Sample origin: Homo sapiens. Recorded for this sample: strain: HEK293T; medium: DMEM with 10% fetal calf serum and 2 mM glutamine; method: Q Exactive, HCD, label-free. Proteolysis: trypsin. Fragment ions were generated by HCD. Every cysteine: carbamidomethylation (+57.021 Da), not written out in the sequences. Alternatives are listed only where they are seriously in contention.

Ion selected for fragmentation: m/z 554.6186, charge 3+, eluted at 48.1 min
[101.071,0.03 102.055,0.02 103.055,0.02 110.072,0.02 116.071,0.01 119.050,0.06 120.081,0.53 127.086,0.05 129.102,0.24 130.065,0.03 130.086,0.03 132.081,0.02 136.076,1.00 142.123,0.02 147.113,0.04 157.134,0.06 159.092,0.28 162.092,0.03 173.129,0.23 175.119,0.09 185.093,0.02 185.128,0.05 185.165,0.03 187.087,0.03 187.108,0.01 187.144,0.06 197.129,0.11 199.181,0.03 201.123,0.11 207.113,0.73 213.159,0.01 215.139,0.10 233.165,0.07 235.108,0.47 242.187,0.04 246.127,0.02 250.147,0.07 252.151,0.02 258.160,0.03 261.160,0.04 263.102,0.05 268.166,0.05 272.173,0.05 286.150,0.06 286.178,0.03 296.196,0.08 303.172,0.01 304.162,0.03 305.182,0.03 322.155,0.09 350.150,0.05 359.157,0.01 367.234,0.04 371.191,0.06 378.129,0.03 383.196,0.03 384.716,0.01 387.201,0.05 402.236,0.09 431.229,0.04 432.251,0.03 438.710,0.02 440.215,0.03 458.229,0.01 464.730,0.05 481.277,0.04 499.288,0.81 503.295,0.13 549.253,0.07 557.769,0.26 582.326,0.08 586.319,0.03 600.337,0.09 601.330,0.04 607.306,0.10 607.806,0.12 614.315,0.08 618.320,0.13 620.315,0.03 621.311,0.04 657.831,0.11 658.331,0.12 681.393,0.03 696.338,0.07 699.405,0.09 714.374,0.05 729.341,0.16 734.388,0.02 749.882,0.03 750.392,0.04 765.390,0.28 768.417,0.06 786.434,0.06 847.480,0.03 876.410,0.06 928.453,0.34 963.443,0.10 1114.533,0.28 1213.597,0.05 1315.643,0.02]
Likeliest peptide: YAITVWYFDAKER - very high, 99%
Protein: Prolyl hydroxylase EGLN2 (EGLN2, Q96KS0)
Position in protein: 368-380
Stretches of unproven order: A10-K11
Identified fragments: {"immonium E": 102.055, "immonium F": 120.081, "immonium Y": 136.076, "AI-CO internal": 157.134, "immonium W": 159.092, "TV-CO internal": 173.129, "y1": 175.119, "AI internal": 185.128, "IT-CO internal": 187.144, "IT-H2O internal": 197.129, "TV internal": 201.123, "a2": 207.113, "IT internal": 215.139, "b2": 235.108, "y4++": 252.151, "FD internal": 263.102, "AIT-H2O internal": 268.166, "y2-H2O": 286.150, "AIT internal": 286.178, "y2": 304.162, "WY-CO internal": 322.155, "WY internal": 350.150, "y6++": 383.196, "TVW internal": 387.201, "b4-H2O": 431.229, "y7++": 464.730, "y4": 503.295, "y8-NH3++": 549.253, "y8++": 557.769, "y9++": 607.306, "y9++ isotope": 607.806, "y5": 618.320, "y10++": 657.831, "y10++ isotope": 658.331, "y11++": 714.374, "b6": 734.388, "y12++": 749.882, "y6": 765.390, "y7": 928.453, "y8": 1114.533, "y9": 1213.597}